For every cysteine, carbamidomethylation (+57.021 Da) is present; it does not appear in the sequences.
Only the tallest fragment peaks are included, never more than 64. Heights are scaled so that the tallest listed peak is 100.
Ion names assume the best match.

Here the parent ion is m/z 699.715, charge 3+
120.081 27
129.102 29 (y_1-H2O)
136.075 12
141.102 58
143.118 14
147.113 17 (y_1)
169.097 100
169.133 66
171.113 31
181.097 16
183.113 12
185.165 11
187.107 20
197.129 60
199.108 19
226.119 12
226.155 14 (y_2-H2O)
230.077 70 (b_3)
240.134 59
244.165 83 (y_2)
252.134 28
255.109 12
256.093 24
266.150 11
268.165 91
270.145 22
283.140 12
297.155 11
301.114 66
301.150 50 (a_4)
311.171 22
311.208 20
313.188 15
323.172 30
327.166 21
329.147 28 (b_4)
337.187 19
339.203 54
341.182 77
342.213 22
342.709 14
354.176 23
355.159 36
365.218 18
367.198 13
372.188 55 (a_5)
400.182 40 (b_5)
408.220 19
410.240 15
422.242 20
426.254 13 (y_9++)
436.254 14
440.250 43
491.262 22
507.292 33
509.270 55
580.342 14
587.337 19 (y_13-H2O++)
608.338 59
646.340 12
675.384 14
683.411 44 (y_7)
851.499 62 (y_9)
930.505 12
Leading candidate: GGDVAPVAAPAPAATPAPTAAVPK - 90%
Chemical formula: C94H153N25O29 | Calculated monoisotopic mass: 2096.1266 Da | Share of listed intensity explained: 26% | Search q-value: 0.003 | Precursor neutral mass: 2096.123 Da

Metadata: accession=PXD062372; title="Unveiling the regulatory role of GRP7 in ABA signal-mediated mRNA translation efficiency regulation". The biological source of the sample is Arabidopsis thaliana. The sample: material: seedlings, 3 days old; strain: Col-0; genotype: pACTIN2::FLAG-eL18y transgenic; extract: anti-FLAG immunoprecipitate; method: in-gel digest, nanoLC-MS/MS Q Exactive. Enzyme used for proteolysis: trypsin. Fragmentation | HCD.